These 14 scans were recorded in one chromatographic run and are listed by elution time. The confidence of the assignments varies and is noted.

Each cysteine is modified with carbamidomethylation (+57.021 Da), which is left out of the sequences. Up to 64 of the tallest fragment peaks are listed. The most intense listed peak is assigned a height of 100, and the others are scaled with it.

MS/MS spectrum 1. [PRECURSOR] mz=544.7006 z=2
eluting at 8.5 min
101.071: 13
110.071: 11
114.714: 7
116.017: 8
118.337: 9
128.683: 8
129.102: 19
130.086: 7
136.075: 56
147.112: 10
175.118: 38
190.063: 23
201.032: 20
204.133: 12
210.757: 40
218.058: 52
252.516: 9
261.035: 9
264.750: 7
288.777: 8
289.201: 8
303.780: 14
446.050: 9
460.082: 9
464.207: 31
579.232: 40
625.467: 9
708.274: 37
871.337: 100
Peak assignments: 175.12 (y1+ +R), 464.21 (y4+ +SSD), 579.23 (y5+ +D), 708.27 (y6+ +E), 871.34 (y7+ +Y), 218.06 (b2+ +GC), 190.06 (a2+), 136.08 (immonium Y)
Peptide matches:
  GCYEDSSDR (99%)

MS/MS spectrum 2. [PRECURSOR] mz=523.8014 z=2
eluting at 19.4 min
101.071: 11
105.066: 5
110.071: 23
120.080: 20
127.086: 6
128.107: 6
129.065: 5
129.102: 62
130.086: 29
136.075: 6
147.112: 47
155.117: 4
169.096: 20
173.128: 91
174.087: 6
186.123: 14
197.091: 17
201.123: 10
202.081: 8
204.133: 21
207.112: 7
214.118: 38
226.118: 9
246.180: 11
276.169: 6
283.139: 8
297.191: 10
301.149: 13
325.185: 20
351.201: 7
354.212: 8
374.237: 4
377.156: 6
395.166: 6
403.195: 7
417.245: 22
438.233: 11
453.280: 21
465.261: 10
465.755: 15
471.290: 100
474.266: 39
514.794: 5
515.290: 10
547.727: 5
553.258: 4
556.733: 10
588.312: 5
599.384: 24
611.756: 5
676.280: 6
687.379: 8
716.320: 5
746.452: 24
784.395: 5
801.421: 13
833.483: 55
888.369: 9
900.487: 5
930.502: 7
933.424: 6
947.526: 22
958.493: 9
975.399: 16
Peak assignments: 147.11 (y1+ +K), 246.18 (y2+ +V), 374.24 (y4+ +GA), 471.29 (y5+ +P), 599.38 (y6+ +K), 746.45 (y7+ +F), 833.48 (y8+ +S), 417.25 (y8++), 947.53 (y9+ +N), 474.27 (y9++), 214.12 (b2+ +VN), 301.15 (b3+ +S), 801.42 (b8+), 900.49 (b9+ +V), 129.10 (y1-H2O+), 130.09 (y1-NH3+), 930.50 (y9-NH3+), 465.26 (y9-H2O++), 465.76 (y9-NH3++), 197.09 (b2-NH3+), 283.14 (b3-H2O+), 784.40 (b8-NH3+), 186.12 (a2+), 514.79 (precursor-H2O++), 515.29 (precursor-NH3++), 101.07 (internal GA-CO), 129.07 (internal GA), 174.09 (internal NS-CO), 202.08 (internal NS), 226.12 (internal PGA), 276.17 (internal FK), 325.19 (internal PGAV), 354.21 (internal KPGA), 120.08 (immonium F)
Peptide matches:
  VNSFKPGAVK (99%)

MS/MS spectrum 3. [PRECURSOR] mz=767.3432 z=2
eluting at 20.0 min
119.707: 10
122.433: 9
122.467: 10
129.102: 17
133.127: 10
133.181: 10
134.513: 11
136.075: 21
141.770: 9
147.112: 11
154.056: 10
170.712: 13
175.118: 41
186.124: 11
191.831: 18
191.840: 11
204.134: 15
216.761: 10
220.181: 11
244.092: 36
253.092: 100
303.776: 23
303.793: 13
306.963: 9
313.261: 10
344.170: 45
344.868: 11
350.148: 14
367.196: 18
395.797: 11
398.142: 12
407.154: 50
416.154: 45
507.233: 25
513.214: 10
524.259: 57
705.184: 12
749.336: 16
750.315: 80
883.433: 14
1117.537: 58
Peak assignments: 147.11 (y1+ +K), 204.13 (y2+ +G), 367.20 (y3+ +Y), 883.43 (y8+), 1117.54 (y10+ +PH), 253.09 (b2+ +DH), 416.15 (b3+ +Y), 129.10 (y1-H2O+), 186.12 (y2-H2O+), 398.14 (b3-H2O+), 136.08 (immonium Y)
Peptide matches:
  DHYPHGVCTVYGK as its M+1 isotope (90%)

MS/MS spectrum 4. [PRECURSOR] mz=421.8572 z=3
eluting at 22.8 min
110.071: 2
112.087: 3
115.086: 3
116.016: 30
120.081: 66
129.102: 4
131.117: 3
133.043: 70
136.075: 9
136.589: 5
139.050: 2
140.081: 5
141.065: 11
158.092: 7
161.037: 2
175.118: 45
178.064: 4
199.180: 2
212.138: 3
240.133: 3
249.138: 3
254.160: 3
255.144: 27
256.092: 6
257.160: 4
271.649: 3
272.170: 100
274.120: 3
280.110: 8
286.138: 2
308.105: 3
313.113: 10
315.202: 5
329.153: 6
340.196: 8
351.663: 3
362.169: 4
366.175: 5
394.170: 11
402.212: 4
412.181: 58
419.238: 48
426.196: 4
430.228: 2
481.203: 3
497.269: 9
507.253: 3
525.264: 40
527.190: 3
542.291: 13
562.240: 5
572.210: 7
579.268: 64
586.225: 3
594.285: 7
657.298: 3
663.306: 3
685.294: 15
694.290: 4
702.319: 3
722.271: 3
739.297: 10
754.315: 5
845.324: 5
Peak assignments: none made
Peptide matches: unknown

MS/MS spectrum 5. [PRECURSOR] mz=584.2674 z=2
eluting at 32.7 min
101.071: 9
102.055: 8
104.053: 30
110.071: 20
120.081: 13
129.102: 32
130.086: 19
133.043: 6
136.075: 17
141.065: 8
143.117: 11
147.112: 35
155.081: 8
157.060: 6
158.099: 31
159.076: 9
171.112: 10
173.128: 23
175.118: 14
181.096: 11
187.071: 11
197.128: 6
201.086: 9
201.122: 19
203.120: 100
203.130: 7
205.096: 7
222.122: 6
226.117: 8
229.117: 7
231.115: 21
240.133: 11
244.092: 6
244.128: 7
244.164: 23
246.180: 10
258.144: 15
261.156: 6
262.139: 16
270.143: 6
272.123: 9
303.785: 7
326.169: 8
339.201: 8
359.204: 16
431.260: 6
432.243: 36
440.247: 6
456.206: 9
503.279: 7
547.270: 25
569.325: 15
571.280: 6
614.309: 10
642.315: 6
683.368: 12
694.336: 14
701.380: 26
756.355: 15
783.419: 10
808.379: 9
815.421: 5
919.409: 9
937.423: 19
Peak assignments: 147.11 (y1+ +K), 262.14 (y2+ +D), 432.24 (y4+ +GI), 547.27 (y5+ +N(deam)), 694.34 (y6+ +F), 808.38 (y7+ +N), 937.42 (y8+ +E), 231.12 (b2+ +MV), 129.10 (y1-H2O+), 130.09 (y1-NH3+), 244.13 (y2-H2O+), 919.41 (y8-H2O+), 203.12 (a2+), 102.06 (immonium E), 104.05 (immonium M), 120.08 (immonium F)
Peptide matches:
  MVENFN(deam)GIDK (99%)

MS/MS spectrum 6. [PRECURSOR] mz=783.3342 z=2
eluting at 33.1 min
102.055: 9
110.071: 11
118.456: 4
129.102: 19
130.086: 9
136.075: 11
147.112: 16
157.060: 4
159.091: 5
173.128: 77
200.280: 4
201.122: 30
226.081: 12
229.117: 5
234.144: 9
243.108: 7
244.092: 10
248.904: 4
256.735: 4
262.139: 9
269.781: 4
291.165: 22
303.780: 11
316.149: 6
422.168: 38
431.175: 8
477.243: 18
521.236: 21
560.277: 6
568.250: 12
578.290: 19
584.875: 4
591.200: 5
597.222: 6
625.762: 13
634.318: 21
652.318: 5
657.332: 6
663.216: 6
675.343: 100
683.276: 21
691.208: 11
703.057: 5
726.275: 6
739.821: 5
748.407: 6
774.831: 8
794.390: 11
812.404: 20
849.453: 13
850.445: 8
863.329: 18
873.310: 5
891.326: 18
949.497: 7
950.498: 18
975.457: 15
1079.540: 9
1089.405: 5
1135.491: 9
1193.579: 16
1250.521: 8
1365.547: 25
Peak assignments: 147.11 (y1+ +K), 578.29 (y5+), 675.34 (y6+ +P), 812.40 (y7+ +H), 975.46 (y8+ +Y), 1135.49 (y9+ +C), 568.25 (y9++), 1250.52 (y10+ +D), 625.76 (y10++), 1365.55 (y11+ +D), 683.28 (y11++), 739.82 (y12++ +L), 201.12 (b2+ +SL), 316.15 (b3+ +D), 431.18 (b4+ +D), 591.20 (b5+ +C), 891.33 (b7+ +YH), 129.10 (y1-H2O+), 130.09 (y1-NH3+), 560.28 (y5-H2O+), 657.33 (y6-H2O+), 794.39 (y7-H2O+), 873.31 (b7-H2O+), 173.13 (a2+), 863.33 (a7+), 229.12 (internal LD), 110.07 (immonium H), 136.08 (immonium Y), 159.09 (immonium W)
Peptide matches:
  SLDDCYHPAW(ox)GTK (60%)
  SLDDCYHP(ox)AWGTK (15%)
The fragments leave the site open.

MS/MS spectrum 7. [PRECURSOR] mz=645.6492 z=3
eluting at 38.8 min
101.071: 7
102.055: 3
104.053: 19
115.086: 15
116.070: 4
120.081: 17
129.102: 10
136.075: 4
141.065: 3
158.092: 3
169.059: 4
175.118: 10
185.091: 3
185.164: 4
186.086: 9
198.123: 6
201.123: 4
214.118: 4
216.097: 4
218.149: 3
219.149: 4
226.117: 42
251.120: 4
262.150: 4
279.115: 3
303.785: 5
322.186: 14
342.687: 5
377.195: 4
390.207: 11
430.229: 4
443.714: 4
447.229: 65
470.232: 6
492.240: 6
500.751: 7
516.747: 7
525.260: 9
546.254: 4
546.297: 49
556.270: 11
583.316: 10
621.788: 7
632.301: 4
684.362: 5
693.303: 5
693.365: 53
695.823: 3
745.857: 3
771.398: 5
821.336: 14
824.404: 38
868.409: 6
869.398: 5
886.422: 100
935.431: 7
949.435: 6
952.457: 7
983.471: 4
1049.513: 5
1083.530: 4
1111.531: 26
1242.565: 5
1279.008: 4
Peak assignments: none made
Peptide matches: no peptide assigned

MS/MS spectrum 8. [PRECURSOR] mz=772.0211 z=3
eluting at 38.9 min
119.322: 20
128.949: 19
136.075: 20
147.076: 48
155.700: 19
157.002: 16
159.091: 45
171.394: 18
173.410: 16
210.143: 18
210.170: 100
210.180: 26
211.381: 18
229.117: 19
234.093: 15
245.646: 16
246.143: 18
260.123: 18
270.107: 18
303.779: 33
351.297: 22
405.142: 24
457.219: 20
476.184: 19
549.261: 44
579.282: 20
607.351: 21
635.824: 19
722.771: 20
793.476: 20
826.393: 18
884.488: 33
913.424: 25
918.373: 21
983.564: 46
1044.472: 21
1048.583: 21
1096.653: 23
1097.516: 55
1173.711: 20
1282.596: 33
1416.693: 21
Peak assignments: 913.42 (y9+), 457.22 (y9++), 1097.52 (y11+ +PS), 549.26 (y11++), 1282.60 (y13+ +AN), 405.14 (b3+ +M(ox)EQ), 918.37 (b7+), 159.09 (immonium W)
Peptide matches:
  M(ox)EQAQQWLANPSGDHTGLGEK as its M+1 isotope (90%)

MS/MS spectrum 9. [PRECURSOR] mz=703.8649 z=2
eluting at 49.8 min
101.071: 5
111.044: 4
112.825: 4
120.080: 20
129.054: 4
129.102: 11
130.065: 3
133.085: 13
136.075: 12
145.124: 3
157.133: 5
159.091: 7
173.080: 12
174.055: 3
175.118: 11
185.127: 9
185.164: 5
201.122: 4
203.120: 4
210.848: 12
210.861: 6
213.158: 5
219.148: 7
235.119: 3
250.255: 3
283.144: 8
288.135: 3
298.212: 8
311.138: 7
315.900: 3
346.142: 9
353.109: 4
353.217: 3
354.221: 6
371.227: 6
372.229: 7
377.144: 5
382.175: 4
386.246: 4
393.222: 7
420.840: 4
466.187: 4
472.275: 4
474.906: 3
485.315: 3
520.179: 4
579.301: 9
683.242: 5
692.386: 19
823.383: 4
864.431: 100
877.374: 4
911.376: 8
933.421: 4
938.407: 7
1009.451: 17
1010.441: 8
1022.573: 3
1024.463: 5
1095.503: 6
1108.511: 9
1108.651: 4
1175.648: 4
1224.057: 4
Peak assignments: 175.12 (y1+ +R), 823.38 (y7+), 938.41 (y8+ +D), 1009.45 (y9+ +A), 1108.51 (y10+ +V), 185.13 (b2+ +AL), 298.21 (b3+ +I), 157.13 (a2+), 120.08 (immonium F)
Peptide matches:
  ALIVADNNFAMAR as its M+1 isotope (99%)

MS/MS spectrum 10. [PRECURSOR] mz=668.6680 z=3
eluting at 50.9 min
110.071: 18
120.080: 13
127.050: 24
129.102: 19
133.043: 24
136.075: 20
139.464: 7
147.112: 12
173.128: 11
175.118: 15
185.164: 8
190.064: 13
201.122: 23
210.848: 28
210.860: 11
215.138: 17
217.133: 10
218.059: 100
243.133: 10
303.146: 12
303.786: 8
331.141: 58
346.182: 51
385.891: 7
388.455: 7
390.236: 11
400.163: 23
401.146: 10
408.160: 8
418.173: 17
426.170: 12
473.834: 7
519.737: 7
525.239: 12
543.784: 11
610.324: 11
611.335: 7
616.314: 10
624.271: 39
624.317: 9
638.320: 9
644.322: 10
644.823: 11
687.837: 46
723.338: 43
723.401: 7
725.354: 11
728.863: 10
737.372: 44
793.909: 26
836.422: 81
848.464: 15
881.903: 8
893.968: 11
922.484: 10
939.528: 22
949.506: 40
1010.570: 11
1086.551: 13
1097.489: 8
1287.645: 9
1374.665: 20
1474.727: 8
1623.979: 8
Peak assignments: none made
Peptide matches: unidentified

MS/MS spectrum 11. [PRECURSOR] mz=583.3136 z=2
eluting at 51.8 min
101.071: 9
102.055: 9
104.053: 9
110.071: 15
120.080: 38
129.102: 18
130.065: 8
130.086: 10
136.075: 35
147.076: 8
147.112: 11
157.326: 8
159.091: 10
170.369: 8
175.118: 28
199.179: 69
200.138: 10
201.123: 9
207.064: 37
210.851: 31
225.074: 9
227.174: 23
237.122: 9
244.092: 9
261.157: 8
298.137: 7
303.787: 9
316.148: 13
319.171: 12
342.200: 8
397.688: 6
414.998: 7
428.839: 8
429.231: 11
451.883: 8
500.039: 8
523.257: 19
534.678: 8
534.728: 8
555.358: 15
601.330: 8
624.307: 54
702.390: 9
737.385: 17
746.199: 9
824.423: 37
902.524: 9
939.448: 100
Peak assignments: 175.12 (y1+ +R), 319.17 (y3+ +GS), 523.26 (y5+ +GF), 624.31 (y6+ +T), 737.39 (y7+ +L), 824.42 (y8+ +S), 939.45 (y9+ +N(deam)), 227.17 (b2+ +LL), 342.20 (b3+ +N(deam)), 429.23 (b4+ +S), 199.18 (a2+), 201.12 (internal SL), 298.14 (internal LN(deam)S-H2O), 316.15 (internal LN(deam)S), 120.08 (immonium F)
Peptide matches:
  LLN(deam)SLTGFGSR (99%)

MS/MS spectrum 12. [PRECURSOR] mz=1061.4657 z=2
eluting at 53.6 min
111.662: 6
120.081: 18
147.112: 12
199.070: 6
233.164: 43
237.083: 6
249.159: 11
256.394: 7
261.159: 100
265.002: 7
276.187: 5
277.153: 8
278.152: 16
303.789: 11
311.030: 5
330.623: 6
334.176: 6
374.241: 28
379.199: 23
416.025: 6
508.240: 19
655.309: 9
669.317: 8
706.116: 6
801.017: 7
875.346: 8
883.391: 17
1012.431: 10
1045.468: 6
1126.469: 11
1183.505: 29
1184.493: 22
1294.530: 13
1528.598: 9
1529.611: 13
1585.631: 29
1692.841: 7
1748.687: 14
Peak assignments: 147.11 (y1+ +K), 278.15 (y2+ +M), 379.20 (y3+ +T), 508.24 (y4+ +E), 655.31 (y5+ +F), 883.39 (y7+ +NN), 1012.43 (y8+ +E), 1126.47 (y9+ +N), 1183.51 (y10+ +G), 1528.60 (y13+ +GCQ), 1585.63 (y14+ +G), 1294.53 (y11-NH3+), 120.08 (immonium F), 1529.61 (y13+ isotope)
Peptide matches:
  QFIFGGCQGNENNFETMK as its M+1 isotope (98%)

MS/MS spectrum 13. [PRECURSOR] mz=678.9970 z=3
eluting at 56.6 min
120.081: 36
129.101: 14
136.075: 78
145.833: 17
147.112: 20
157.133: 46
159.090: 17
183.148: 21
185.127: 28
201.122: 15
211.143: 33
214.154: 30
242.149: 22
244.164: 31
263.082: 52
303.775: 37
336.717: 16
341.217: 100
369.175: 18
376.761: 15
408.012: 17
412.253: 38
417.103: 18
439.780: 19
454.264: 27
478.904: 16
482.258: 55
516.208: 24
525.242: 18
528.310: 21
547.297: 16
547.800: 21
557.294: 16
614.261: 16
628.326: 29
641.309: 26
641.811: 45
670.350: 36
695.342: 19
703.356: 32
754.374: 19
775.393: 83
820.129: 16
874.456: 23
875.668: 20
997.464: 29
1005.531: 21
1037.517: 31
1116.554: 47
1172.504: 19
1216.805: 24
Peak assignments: 147.11 (y1+ +K), 244.16 (y2+ +P), 341.22 (y3+ +P), 412.25 (y4+ +A), 628.33 (y6+ +TD), 775.39 (y7+ +F), 874.46 (y8+ +V), 1037.52 (y9+ +Y), 641.31 (y11++ +PM(ox)), 369.18 (b4+), 482.26 (b5+ +L), 997.46 (b10+), 129.10 (a2+), 454.26 (a5+), 183.15 (internal PL-CO), 211.14 (internal PL), 516.21 (internal PSSPM(ox)), 120.08 (immonium F), 136.08 (immonium Y), 641.81 (y11++ isotope)
Peptide matches:
  VGDPLPSSPM(ox)YVFTDAPPK as its M+1 isotope (80%)
  VGDPLPSSP(ox)MYVFTDAPPK as its M+1 isotope (15%)
The fragments leave the site open.

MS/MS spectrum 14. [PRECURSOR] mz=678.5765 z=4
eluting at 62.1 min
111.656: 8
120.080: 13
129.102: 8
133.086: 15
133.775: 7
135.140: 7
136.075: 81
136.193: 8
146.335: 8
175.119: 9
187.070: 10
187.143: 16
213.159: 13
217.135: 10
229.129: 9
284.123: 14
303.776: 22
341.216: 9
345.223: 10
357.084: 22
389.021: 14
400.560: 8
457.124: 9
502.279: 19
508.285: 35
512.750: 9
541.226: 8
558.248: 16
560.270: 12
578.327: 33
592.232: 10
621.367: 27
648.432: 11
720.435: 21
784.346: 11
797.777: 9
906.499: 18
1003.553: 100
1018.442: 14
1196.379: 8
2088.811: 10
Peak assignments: 175.12 (y1+ +R), 345.22 (y3+ +VA), 508.29 (y4+ +Y), 621.37 (y5+ +L), 720.44 (y6+ +V), 906.50 (y8+ +GE), 1003.55 (y9+ +P), 502.28 (y9++), 558.25 (b6+), 784.35 (b8+ +PE), 1018.44 (b10+ +YA), 229.13 (y2-NH3+), 541.23 (b6-NH3+), 187.07 (internal GE), 213.16 (internal VL), 284.12 (internal PGE), 560.27 (internal PEYAV), 136.08 (immonium Y)
Peptide matches:
  ASN(deam)GQVPEYAVAGGENYPGEVLYVAR (80%)

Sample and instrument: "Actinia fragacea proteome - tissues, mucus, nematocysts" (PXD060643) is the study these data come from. Species of origin: Actinia fragacea. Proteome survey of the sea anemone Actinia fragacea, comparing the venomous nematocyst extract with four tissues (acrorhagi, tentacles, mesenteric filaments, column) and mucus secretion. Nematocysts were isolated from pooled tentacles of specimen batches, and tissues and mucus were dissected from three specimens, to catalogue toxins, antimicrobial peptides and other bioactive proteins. Protease used: trypsin. Acquisition details: instrument Q Exactive HF, fragmentation HCD.